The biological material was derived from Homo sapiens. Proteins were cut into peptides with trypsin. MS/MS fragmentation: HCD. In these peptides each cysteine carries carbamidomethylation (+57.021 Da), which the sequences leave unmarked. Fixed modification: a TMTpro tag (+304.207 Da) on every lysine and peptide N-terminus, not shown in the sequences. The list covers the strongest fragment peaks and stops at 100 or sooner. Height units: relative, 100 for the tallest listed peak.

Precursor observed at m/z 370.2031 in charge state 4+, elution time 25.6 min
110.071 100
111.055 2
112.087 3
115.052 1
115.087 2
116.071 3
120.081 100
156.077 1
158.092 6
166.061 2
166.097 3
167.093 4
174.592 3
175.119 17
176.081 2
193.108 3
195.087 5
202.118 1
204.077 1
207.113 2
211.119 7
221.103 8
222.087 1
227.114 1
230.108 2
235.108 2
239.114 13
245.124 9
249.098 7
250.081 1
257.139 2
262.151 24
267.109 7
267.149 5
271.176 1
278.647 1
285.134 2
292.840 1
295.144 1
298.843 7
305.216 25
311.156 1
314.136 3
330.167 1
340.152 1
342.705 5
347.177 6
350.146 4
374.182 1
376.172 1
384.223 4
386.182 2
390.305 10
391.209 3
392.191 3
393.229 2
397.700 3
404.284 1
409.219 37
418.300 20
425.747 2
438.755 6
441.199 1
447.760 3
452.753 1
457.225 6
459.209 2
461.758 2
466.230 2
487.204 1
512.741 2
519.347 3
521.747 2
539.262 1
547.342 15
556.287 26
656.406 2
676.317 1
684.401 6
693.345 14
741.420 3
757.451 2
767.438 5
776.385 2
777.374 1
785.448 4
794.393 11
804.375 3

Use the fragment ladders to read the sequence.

The 4+ precursor at m/z 370.2031 corresponds to a neutral mass of 1476.783 Da.

The y ions, taken from the C-terminus, build up from water plus a proton (19.018):
y1 175.119: +156.101 = R
y2 262.151: +87.032 = S
y3 409.219: +147.068 = F
y4 556.287: +147.068 = F
y5 693.345: +137.058 = H
y6 794.393: +101.048 = T
MH+ exceeds the last y ion by 683.40, corresponding to a gap (residues unknown)

b-ion ladder, read starting at the N-terminus, from a single proton (1.007):
b1 418.300: +417.293 = L/I with the terminal +304.21
b2 547.342: +129.042 = E
b3 684.401: +137.059 = H
b4 785.448: +101.047 = T

Peptide match LEHTHFFSR; calc. mass 1476.780 Da. The masses do not tell L from I, so that choice is not read from the ladders.

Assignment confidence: 99%
Annotated peaks: 110.071 is H immonium | 112.087 is R-NH3 immonium | 120.081 is F immonium | 158.092 is y1-NH3 | 175.119 is y1 | 207.113 is internal FS-CO | 211.119 is internal HT-CO | 221.103 is internal HT-H2O | 235.108 is internal FS | 239.114 is internal HT | 245.124 is y2-NH3 | 249.098 is internal EH-H2O | 257.139 is internal HF-CO | 262.151 is y2 | 267.109 is internal EH | 267.149 is internal FF-CO | 278.647 is y4^2+ | 285.134 is internal HF | 295.144 is internal FF | 305.216 is cleaved tag | 311.156 is y7^3+ | 342.705 is b3^2+ | 347.177 is y5^2+ | 376.172 is internal HTH | 384.223 is b4-H2O^2+ | 386.182 is internal THF | 390.305 is a1 | 391.209 is y3-H2O | 392.191 is y3-NH3 | 393.229 is b4^2+ | 397.700 is y6^2+ | 409.219 is y3 | 418.300 is b1 | 452.753 is b5-H2O^2+ | 457.225 is y7-H2O^2+ | 461.758 is b5^2+ | 466.230 is y7^2+ | 519.347 is a2 | 521.747 is y8-H2O^2+ | 539.262 is y4-NH3 | 547.342 is b2 | 556.287 is y4 | 656.406 is a3 | 676.317 is y5-NH3 | 684.401 is b3 | 693.345 is y5 | 757.451 is a4 | 767.438 is b4-H2O | 776.385 is y6-H2O | 777.374 is y6-NH3 | 785.448 is b4 | 794.393 is y6